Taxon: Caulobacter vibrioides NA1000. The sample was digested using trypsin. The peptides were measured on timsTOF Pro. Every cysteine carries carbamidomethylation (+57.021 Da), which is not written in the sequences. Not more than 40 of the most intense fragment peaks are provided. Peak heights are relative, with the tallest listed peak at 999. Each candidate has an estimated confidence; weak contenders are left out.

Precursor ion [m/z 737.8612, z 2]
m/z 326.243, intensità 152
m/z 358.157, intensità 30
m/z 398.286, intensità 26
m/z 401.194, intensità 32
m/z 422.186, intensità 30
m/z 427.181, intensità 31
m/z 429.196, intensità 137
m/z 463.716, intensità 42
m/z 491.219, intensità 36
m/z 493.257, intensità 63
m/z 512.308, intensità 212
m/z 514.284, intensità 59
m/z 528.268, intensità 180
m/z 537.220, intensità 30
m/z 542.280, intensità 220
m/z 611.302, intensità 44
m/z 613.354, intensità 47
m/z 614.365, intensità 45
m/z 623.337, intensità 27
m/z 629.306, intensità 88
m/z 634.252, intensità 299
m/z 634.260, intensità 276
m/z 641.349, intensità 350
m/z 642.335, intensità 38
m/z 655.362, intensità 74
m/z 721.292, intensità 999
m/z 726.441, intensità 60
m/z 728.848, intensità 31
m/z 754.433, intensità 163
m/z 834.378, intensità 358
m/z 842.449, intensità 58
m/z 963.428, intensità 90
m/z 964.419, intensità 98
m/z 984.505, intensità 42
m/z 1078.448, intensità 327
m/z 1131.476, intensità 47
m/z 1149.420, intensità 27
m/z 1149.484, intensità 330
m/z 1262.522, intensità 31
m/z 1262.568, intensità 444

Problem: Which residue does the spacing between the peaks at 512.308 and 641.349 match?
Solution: Taking the difference yields 129.041, in agreement with glutamate (E), residue mass 129.043.

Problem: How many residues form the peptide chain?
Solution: A total of 13 residues.

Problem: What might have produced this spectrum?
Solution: VILADEISPDSCR (prob. 99%)

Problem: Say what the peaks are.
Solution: 422.186 [y_3], 634.260 [y_5], 721.292 [y_6], 834.378 [y_7], 963.428 [y_8], 1078.448 [y_9], 1149.484 [y_10], 1262.568 [y_11], 326.243 [b_3], 512.308 [b_5], 641.349 [b_6], 754.433 [b_7], 1131.476 [y_10-H2O], 623.337 [b_6-H2O], 613.354 [a_6], 726.441 [a_7], 429.196 [int(LADE)]

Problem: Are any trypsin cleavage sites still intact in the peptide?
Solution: None present.

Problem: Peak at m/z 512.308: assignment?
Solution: m/z 512.308 is identified as b_5, representing the first 5 residues (VILAD), charge 1+.

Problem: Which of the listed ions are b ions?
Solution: b3, b5, b6 and b7.

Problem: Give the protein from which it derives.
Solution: Phosphoribosylaminoimidazole-succinocarboxamide synthase 1 (purC1, Q9A5F9), residues 192 to 204.